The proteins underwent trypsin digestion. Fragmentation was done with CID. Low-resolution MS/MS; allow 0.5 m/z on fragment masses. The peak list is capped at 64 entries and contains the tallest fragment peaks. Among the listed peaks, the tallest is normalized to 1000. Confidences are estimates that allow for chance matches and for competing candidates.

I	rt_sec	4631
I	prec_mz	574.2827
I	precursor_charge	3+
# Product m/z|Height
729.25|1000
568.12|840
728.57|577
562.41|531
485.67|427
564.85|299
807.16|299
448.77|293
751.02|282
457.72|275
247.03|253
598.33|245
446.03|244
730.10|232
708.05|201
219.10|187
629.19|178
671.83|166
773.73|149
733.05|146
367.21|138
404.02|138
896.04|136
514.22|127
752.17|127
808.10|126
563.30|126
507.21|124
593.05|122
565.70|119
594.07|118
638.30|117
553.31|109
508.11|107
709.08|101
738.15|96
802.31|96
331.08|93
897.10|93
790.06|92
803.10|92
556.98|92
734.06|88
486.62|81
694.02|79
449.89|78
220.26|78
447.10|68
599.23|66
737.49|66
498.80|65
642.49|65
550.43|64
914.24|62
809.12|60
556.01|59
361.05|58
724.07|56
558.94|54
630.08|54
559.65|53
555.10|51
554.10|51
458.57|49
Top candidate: VFNFAEVYGTFDGVR
Probability correct: 0.99
Could also be: none close
Calculated monoisotopic mass: 1719.8257 Da
Error: +0.3 ppm
Intensity explained: 44%
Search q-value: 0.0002
Measured neutral mass: 1719.826 Da
Stretches of unproven order: V1-F2, F4-E6
Fragment annotation:
331.08 → y3
446.03 → y4
593.05 → y5
694.02 → y6
751.02 → y7
914.24 → y8
457.72 → y8++
507.21 → y9++
738.15 → y13++
247.03 → b2
361.05 → b3
708.05 → b6
807.16 → b7
404.02 → b7++
485.67 → b8++
514.22 → b9++
564.85 → b10++
638.30 → b11++
724.07 → b13++
773.73 → b14++
568.12 → parent-H2O+++
447.10 → y4 M+1
709.08 → b6 M+1
752.17 → y7 M+1
808.10 → b7 M+1